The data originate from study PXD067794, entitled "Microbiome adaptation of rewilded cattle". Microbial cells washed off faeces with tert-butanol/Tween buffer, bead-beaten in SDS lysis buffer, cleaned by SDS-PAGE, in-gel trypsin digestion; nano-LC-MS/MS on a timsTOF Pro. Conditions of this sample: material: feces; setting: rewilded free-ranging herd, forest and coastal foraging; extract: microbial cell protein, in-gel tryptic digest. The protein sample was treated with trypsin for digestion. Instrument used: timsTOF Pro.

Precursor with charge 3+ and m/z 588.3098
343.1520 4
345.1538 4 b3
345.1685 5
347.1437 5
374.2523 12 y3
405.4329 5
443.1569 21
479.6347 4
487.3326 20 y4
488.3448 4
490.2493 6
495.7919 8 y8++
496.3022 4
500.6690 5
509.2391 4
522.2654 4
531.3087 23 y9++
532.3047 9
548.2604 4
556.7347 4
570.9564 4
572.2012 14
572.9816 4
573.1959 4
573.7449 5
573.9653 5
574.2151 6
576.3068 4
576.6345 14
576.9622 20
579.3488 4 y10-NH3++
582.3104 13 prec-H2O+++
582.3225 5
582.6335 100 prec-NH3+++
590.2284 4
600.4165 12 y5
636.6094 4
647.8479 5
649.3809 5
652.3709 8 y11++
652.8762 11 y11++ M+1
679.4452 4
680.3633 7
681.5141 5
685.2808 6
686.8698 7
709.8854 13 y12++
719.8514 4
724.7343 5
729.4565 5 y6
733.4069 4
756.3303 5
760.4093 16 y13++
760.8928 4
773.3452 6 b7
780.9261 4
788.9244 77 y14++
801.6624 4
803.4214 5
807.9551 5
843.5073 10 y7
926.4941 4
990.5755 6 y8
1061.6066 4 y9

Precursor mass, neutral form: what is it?
Take the m/z, subtract 1.00728, multiply what remains by 3, and you get 1761.908 Da.

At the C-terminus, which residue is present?
Arginine, R.

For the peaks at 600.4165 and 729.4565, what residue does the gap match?
The separation is 129.0400, consistent with glutamate (E) at residue mass 129.0426.

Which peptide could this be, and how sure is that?
WGTDELAFNELLAKR, almost certain, 99%

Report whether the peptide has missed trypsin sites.
Missed sites: 1, after K14.